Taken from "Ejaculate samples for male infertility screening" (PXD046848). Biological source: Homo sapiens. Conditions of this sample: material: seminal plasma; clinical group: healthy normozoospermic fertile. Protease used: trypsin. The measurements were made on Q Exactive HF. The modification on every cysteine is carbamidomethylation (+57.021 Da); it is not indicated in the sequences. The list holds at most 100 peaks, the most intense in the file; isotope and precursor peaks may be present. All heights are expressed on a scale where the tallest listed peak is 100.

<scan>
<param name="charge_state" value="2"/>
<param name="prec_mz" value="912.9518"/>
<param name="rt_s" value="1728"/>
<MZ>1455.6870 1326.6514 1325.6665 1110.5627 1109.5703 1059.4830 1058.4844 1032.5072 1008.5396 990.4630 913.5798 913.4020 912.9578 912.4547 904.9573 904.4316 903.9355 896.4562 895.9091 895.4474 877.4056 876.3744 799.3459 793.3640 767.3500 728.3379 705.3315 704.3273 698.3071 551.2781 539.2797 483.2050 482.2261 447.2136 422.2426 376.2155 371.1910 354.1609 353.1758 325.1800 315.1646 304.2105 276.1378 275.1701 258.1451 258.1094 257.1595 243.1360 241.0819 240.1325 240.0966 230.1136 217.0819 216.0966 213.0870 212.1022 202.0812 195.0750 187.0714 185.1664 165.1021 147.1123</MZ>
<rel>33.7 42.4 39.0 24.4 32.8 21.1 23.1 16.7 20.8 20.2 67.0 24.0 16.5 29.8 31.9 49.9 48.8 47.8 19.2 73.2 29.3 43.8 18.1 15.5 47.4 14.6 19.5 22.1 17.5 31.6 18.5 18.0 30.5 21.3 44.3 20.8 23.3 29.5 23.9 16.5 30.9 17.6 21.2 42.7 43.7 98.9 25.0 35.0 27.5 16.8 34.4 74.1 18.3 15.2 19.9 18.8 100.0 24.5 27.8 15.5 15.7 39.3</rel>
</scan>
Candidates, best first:
1. QELESETLKSEEFQK, 0.99
Explained intensity: 51%
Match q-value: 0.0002
From protein: Prostatic acid phosphatase (ACP3, P15309)
Protein's organism: Homo sapiens
Specificity: one end was not made by the enzyme
Order not fixed by the main ion series: Q1-E2, S5-E6, S10-E11
Assignments: 258.1094 -> b2; 230.1136 -> a2; 895.4474 -> y7; 904.4316 -> precursor-H2O(2+)+i; 903.9355 -> precursor-H2O(2+); 896.4562 -> y7+i; 767.3500 -> y6; 422.2426 -> y3; 258.1451 -> y2-NH3; 275.1701 -> y2; 147.1123 -> y1; 1325.6665 -> y11; 240.0966 -> b2-H2O; 1109.5703 -> y9; 551.2781 -> y4; 482.2261 -> b4-H2O; 354.1609 -> b3-NH3; 241.0819 -> b2-NH3; 257.1595 -> y2-H2O; 353.1758 -> b3-H2O; 371.1910 -> b3; 1008.5396 -> y8; 217.0819 -> ES internal; 799.3459 -> b7-H2O; 483.2050 -> b4-NH3; 698.3071 -> b6-H2O